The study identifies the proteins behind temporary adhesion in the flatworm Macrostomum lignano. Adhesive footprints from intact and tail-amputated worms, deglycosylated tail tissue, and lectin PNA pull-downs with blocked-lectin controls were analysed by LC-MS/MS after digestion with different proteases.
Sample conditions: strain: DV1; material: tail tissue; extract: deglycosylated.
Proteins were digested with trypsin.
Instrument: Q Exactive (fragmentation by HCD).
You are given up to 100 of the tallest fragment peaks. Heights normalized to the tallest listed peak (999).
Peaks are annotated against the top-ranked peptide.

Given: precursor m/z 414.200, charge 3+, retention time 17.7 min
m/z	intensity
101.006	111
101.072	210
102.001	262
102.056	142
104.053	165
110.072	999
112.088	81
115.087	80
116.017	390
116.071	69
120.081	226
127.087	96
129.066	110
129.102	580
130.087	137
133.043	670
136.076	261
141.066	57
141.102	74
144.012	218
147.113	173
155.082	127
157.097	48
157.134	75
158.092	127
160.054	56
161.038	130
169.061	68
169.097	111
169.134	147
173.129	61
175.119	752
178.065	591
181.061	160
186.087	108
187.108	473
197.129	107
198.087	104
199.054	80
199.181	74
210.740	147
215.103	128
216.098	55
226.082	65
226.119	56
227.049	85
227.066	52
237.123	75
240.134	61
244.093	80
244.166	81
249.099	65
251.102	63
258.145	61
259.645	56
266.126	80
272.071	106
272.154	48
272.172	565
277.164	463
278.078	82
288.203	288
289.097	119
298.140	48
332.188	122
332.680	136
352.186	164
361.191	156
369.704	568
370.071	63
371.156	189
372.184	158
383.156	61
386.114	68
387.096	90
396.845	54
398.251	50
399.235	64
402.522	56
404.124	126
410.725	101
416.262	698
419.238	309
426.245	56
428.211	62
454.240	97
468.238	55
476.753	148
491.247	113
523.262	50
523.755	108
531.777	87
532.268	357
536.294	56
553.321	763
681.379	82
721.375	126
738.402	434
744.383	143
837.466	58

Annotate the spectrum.
y1 +R (175.119); y2 +L (288.203); y3 +Q (416.262); y4 +H (553.321); y4(2+) (277.164); y5 +Q (681.379); y6 +G (738.402); y6(2+) (369.704); y7 +V (837.466); y7(2+) (419.238); y8(2+) +D (476.753); b2 +C[Carbamidomethyl]Q (289.097); b3 +D (404.124); y1-NH3 (158.092); y3-H2O (398.251); y3-NH3 (399.235); y4-NH3 (536.294); y5-NH3(2+) (332.680); y6-NH3 (721.375); y6-NH3(2+) (361.191); y7-NH3(2+) (410.725); y8-NH3(2+) (468.238); y9-H2O(2+) (531.777); y9-NH3(2+) (532.268); b2-NH3 (272.071); b3-H2O (386.114); b3-NH3 (387.096); a1 (133.043); int VG-CO (129.102); int VG (157.097); int GQ (186.087); int DV-CO (187.108); int DV (215.103); int QD-CO (216.098); int QD (244.093); int QH (266.126); imm. Q (101.072); imm. H (110.072); imm. R-NH3 (112.088)

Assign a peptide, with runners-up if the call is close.
C[Carbamidomethyl]QDVGQHQLR
Match confidence: near certain

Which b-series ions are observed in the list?
b2 and b3.